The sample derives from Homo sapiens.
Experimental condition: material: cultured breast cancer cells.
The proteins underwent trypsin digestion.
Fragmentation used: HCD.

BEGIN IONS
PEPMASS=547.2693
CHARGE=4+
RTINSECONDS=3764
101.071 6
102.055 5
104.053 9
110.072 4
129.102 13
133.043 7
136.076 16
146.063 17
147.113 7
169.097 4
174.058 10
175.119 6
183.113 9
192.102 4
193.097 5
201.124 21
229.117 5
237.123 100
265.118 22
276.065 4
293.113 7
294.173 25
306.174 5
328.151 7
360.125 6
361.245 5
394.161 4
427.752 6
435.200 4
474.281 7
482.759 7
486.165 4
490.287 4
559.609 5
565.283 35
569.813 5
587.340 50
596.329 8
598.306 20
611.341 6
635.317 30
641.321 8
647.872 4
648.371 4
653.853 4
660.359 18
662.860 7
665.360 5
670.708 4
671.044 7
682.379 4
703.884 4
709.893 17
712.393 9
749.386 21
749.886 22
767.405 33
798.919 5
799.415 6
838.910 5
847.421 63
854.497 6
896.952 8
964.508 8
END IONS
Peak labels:
| m/z | ion |
|---|---|
| 101.07 | imm. Q |
| 102.06 | imm. E |
| 110.07 | imm. H |
| 133.04 | imm. C(cam) |
| 136.08 | imm. Y |
| 169.10 | int AP |
| 175.12 | y_1 |
| 201.12 | int EV-CO |
| 229.12 | int EV |
| 237.12 | a_2 |
| 265.12 | b_2 |
| 276.07 | int C[+57.0215]D |
| 293.11 | int YE |
| 306.17 | y_4^2 |
| 394.16 | b_3 |
| 474.28 | y_3 |
| 482.76 | y_8^2 |
| 565.28 | y_14^3 |
| 596.33 | y_10^2 |
| 598.31 | y_15^3 |
| 611.34 | y_4 |
| 641.32 | y_16^3 |
| 660.36 | y_11^2 |
| 682.38 | y_5 |
| 709.89 | y_12^2 |
| 767.41 | y_13^2 |
| 838.91 | y_14-NH3^2 |
| 847.42 | y_14^2 |
| 896.95 | y_15^2 |
| 964.51 | y_8 |
Putative peptide: TYEVC[+57.0215]DVQRAPGQAHWLR [very strong, 99%]
Mods: carbamidomethylation on C5
Calculated mass: 2185.0487 Da
Mass error: -0.3 ppm
Share of listed intensity explained: 58%
Taxon: Homo sapiens
Neutral mass: 2185.048 Da